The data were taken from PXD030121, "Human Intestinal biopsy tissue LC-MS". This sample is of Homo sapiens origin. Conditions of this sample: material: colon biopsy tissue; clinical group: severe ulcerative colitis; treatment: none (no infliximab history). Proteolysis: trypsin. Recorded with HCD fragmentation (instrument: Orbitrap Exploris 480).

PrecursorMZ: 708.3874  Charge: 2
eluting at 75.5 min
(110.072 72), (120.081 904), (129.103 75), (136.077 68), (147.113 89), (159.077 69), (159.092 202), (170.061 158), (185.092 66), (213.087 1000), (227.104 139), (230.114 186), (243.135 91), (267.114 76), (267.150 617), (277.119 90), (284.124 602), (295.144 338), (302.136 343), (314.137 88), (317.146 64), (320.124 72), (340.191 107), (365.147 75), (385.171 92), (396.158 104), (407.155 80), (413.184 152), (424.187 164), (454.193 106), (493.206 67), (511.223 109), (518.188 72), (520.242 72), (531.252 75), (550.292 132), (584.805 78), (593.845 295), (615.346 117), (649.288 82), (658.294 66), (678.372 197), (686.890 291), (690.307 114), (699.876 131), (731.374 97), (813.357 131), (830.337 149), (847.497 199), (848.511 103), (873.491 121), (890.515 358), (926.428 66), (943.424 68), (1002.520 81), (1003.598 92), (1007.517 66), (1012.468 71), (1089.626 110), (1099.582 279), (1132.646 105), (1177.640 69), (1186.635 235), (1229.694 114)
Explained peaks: 120.081 immonium F; 129.103 y1-H2O; 147.113 y1; 159.092 immonium W; 340.191 internal-PEL; 413.184 b3; 615.346 y10 2+; 699.876 precursor-NH3 2+; 873.491 y7-NH3; 890.515 y7; 1003.598 y8; 1132.646 y9; 1229.694 y10
Interpretation: WPELPK(carb)FSQLK
Certainty: 75%
Other candidates: none in contention
Observed mass: 1414.760 Da